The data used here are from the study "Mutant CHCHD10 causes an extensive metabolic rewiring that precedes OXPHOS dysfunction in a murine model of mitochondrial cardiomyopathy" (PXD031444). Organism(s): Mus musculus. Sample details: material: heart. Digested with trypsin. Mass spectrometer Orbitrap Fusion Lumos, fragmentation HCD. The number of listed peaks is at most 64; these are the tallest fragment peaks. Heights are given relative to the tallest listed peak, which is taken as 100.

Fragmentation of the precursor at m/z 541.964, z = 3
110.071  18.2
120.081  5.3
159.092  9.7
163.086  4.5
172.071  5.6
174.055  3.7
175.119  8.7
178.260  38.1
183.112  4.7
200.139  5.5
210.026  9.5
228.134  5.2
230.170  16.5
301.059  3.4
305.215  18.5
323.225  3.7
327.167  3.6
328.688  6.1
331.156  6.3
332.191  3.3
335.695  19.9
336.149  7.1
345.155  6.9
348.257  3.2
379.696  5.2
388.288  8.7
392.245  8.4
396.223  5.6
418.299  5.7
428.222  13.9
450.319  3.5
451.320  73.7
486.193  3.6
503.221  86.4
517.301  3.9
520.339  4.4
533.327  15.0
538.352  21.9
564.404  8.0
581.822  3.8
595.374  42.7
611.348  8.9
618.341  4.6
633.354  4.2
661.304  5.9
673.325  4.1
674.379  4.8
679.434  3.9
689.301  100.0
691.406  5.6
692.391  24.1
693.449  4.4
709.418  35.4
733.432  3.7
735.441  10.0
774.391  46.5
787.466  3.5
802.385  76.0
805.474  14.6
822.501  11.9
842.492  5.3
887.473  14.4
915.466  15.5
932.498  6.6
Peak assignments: 159.092 imm W, 172.071 internal NG, 200.139 internal LN-CO, 228.134 internal LN, 305.215 cleaved tag, 336.149 b6-H2O++, 345.155 b6++, 451.320 y1+, 486.193 b5-NH3+, 503.221 b5+, 520.339 y2-H2O+, 538.352 y2+, 595.374 y3+, 661.304 a6+, 689.301 b6+, 691.406 y4-H2O+, 692.391 y4-NH3+, 709.418 y4+, 774.391 a7+, 802.385 b7+, 805.474 y5-NH3+, 822.501 y5+, 887.473 a8+, 915.466 b8+
Likeliest peptide: RSGSDWILNGSK(tmtpro) 0.99
Theoretical neutral mass: 1622.8701 Da; Bond coverage: 7 of 11; Source protein: Long-chain specific acyl-CoA dehydrogenase, mitochondrial (Acadl, P51174); Position in protein: 190-201; Observed mass: 1622.870 Da; Stretches of unproven order: R1-D5